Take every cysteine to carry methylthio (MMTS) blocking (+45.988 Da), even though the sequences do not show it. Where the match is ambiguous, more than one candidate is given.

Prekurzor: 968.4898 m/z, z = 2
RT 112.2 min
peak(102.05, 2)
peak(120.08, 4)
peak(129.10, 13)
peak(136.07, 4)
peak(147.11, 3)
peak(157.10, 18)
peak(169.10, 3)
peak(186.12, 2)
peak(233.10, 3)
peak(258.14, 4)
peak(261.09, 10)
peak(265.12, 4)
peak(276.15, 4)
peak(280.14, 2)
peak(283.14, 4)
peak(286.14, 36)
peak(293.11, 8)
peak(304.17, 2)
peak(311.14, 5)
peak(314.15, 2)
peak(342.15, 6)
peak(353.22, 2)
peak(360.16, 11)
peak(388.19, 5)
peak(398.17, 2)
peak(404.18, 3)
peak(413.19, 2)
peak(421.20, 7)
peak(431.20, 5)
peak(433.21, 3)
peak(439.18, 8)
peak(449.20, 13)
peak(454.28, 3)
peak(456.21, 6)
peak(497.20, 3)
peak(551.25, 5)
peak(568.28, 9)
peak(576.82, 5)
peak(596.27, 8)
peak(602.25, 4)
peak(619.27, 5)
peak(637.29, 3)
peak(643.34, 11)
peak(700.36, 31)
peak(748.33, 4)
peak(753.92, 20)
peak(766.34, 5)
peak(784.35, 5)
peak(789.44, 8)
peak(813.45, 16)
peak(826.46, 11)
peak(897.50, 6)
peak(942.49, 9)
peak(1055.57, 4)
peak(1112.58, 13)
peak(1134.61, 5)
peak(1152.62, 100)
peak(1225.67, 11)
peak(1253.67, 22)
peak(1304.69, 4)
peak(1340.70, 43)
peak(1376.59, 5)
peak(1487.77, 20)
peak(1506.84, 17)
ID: GVEYFSTPLELGPNGVEK (firm, 99%)
PTMs: none
Mass error: +1.3 ppm
Explained intensity: 68%
Bonds covered: 13 of 17
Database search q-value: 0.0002
Precursor neutral mass: 1934.965 Da
Stretches of unproven order: G1-V2, P13-V16
Explained peaks: 1152.62 is y11+, 1340.70 is y13+, 286.14 is b3+, 700.36 is y7+, 1253.67 is y12+, 1487.77 is y14+, 157.10 is b2+, 813.45 is y8+, 449.20 is b4+, 129.10 is a2+, 643.34 is y6+, 942.49 is y9+, 568.28 is a5+, 293.11 is internal EY, 596.27 is b5+, 421.20 is a4+, 576.82 is y11++, 311.14 is internal YF, 1134.61 is y11-H2O+, 766.34 is b7-H2O+, 784.35 is b7+, 258.14 is a3+, 120.08 is imm F, 136.07 is imm Y, 265.12 is internal EY-CO, 1055.57 is y10+, 276.15 is y2+, 147.11 is y1+, 433.21 is internal FSTP, 102.05 is imm E, 398.17 is internal YFS

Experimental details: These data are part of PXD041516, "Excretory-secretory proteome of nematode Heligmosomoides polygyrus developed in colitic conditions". Species of origin: Heligmosomoides polygyrus bakeri. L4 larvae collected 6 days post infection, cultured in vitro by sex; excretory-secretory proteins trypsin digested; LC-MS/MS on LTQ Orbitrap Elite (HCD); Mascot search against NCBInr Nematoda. The sample: material: excretory-secretory products; time: L4 stage (6 days post infection). Proteins were cut into peptides with trypsin. Acquisition was done on LTQ Orbitrap Elite.